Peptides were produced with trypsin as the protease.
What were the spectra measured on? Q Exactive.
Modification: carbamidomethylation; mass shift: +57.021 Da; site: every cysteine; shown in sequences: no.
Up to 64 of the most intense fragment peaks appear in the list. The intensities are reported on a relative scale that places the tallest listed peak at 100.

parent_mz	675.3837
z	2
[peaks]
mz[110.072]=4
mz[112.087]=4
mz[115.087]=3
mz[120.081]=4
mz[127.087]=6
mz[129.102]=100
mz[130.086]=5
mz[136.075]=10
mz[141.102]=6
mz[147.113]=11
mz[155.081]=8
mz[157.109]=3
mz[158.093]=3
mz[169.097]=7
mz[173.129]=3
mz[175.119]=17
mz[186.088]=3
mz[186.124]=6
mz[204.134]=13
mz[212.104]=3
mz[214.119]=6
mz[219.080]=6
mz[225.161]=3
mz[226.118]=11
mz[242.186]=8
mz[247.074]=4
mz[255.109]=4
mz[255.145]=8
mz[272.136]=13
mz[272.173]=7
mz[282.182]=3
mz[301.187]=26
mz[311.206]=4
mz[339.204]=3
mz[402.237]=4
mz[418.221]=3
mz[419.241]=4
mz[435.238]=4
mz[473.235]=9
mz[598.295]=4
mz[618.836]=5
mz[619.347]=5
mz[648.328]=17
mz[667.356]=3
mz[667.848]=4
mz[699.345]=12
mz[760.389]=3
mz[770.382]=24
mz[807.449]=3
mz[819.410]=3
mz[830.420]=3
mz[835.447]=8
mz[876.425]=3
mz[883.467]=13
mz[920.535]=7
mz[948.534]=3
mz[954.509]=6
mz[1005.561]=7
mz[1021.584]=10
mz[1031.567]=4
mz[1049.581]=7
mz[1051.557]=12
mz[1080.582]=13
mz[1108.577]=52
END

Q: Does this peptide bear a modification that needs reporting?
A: No, none.

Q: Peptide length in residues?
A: Number of residues: 12.

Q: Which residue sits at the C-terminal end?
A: Arginine, R.

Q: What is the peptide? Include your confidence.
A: LKGPALATYYPR 99%

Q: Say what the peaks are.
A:
- R-NH3 immonium, 112.09
- Y immonium, 136.08
- y1-H2O, 157.11
- y1-NH3, 158.09
- y1, 175.12
- b2-NH3, 225.16
- int GPA, 226.12
- b2, 242.19
- y2-NH3, 255.15
- y2, 272.17
- b3-NH3, 282.18
- int GPAL, 339.20
- y3, 435.24
- y4, 598.30
- y11++, 618.84
- y5, 699.35
- y6, 770.38
- y7, 883.47
- y8, 954.51
- y9, 1051.56
- y10, 1108.58

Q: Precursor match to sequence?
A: By calculation the m/z is 675.3824, which means an error of +1.9 ppm.

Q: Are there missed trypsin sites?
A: Total missed: 1 (after K2).